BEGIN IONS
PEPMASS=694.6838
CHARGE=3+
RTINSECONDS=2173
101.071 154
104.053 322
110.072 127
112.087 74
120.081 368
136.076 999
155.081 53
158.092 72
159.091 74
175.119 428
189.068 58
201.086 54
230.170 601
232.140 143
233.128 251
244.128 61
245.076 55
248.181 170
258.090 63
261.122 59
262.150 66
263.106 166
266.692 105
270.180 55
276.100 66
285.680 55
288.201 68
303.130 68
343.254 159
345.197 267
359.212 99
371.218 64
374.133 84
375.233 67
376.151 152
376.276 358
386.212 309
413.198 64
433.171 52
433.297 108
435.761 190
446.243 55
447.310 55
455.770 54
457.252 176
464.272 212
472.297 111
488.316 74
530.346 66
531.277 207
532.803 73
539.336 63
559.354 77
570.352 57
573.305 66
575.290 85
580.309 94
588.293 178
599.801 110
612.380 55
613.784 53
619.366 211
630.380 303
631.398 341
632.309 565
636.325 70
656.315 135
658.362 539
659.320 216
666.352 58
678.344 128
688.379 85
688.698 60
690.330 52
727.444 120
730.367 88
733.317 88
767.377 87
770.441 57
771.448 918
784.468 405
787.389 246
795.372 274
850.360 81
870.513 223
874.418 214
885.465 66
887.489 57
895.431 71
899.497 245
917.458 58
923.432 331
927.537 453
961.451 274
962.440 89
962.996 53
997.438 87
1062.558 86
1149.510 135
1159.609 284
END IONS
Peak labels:
175.119: y1+
288.201: y2+
375.233: y3+
488.316: y4+
559.354: y5+
727.444: y7+
784.468: y8+
899.497: y9+
1062.558: y10+
1159.609: y11+
580.309: y11++
446.243: b2+
575.290: b3+
632.309: b4+
795.372: b5+
923.432: b6+
158.092: y1-NH3+
612.380: y6-H2O+
874.418: y16-H2O++
767.377: a5+
895.431: a6+
376.151: PYD internal
433.171: PYDG internal
101.071: Imm-Q
112.087: Imm-R-NH3
136.076: Imm-Y
230.170: tag ion
Proposed peptide: (tmt)-SEEGYQPYDGPAALSLR
Reliability: 99%
Elemental formula: C89[13C]4H141N22[15N]O31; Calculated monoisotopic mass: 2081.0268 Da; Precursor mass error: +1.3 ppm; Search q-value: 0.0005; Source protein: Helix-turn-helix transcriptional regulator (DQK91_01655, A0A6P1ZLK0); Protein positions: 73-89; Protein's organism: Oceanidesulfovibrio marinus; Neutral mass: 2081.030 Da; Order not shown by the fragments: S1-E2, P11-A12

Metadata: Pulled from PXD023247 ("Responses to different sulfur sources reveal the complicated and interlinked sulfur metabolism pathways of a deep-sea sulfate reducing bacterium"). Source species: Oceanidesulfovibrio marinus. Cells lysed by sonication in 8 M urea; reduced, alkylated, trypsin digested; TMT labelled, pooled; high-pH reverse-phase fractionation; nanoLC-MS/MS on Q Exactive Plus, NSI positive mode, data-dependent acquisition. Experimental condition: run type: fraction series; strain: CS1; material: cells. Digested with trypsin. Mass spectrometer Q Exactive Plus, fragmentation HCD.